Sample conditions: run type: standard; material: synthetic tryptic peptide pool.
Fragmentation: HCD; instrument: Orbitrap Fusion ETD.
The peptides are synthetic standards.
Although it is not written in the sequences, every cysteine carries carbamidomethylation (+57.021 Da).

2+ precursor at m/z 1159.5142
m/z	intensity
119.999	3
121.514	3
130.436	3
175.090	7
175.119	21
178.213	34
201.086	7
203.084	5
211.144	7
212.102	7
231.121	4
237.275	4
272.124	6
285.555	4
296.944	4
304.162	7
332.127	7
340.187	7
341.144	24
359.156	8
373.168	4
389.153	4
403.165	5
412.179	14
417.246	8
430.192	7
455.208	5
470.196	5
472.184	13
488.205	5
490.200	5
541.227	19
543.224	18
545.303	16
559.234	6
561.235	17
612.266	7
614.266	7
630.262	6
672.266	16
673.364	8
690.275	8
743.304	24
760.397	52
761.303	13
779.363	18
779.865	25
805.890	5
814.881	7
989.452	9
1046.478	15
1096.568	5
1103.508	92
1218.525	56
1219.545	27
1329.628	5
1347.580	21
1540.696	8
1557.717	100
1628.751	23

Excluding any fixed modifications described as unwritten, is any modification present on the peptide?
Yes. Reportable: deamidation on N12.

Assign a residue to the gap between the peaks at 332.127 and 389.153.
Spacing 57.026 -> glycine (G), residue mass 57.021.

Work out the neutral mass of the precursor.
It comes to 2317.014 Da, via (m/z − 1.00728) × 2.

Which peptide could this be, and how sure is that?
MAEGTAEAPLEN[Deamidated]GGGGDSGAGALER, 0.99

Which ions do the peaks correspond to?
175.090 -> a2, 175.119 -> y1, 201.086 -> int AE, 203.084 -> b2, 211.144 -> int PL, 272.124 -> int AEA, 304.162 -> y2, 332.127 -> b3, 340.187 -> int PLE, 359.156 -> int AEGT, 373.168 -> int TAEA, 389.153 -> b4, 417.246 -> y3, 455.208 -> int PLEN[Deamidated], 472.184 -> b5-H2O, 490.200 -> b5, 543.224 -> b6-H2O, 545.303 -> y5, 561.235 -> b6, 672.266 -> b7-H2O, 673.364 -> y7, 690.275 -> b7, 743.304 -> b8-H2O, 760.397 -> y8, 761.303 -> b8, 779.363 -> y17^2+, 779.865 -> y17^2+ isotope, 814.881 -> y18^2+, 989.452 -> y11, 1046.478 -> y12, 1103.508 -> y13, 1218.525 -> y14, 1219.545 -> y14 isotope, 1347.580 -> y15, 1540.696 -> y17-NH3, 1557.717 -> y17, 1628.751 -> y18

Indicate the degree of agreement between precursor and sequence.
We calculate m/z 1159.5137, so the error is +0.4 ppm.